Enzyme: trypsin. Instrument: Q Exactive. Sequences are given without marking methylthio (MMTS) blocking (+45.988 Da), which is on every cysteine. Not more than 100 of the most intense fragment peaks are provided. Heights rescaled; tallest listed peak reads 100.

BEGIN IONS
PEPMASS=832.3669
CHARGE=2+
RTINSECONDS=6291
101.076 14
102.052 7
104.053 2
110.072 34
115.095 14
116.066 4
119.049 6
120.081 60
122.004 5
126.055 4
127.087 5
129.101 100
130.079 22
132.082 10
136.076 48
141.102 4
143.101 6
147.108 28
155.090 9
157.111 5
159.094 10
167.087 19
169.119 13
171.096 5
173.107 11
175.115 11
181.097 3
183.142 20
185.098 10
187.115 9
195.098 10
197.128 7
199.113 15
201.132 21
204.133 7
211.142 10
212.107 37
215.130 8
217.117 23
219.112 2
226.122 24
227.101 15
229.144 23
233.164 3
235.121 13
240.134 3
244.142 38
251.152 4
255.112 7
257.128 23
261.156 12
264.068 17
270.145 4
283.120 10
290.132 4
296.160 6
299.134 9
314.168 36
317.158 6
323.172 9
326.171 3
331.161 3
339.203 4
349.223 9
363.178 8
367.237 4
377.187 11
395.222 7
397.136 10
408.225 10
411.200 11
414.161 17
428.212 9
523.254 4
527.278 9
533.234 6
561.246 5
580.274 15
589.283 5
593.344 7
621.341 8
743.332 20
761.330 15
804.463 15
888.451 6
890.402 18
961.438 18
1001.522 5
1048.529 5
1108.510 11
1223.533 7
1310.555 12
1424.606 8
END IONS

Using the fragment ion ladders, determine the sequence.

The precursor's neutral mass is 1662.719 Da, given m/z 832.3669 and charge 2+.

The y ions, taken from the C-terminus, build up from water plus a proton (19.018):
y2 261.156: +242.138 = perhaps E + L/I, or K + N (order unknown)
y3 408.225: +147.069 = F
y4 523.254: +115.029 = D
y5 580.274: +57.020 = G
y6 743.332: +163.058 = Y
y7 890.402: +147.070 = F
y8 961.438: +71.036 = A
y9 1108.510: +147.072 = F
y10 1223.533: +115.023 = D
y11 1310.555: +87.022 = S
y12 1424.606: +114.051 = N
From the last y ion to the intact peptide (MH+): 239.12 = a gap (residues unknown)

Reading, N- to C-terminus: <239.12>NSDFAFYGDF<242.138> (unresolved stretches are given as masses).

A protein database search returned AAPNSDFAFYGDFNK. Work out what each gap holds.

239.12: AAP, 239.127 by calculation
242.138: NK, 242.138 by calculation
Whole peptide: calculated 1662.731 Da, measured 1662.719.

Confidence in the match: highly likely
Ions assigned:
y2	261.156
y3	408.225
y4	523.254
y5	580.274
y6	743.332
y7	890.402
y8	961.438
y9	1108.510
y10	1223.533
y11	1310.555
y12	1424.606
y13++	761.330
b3	240.134
y1-H2O	129.101
int. PNS	299.134
int. PNSD	414.161
Imm-F	120.081
Imm-Y	136.076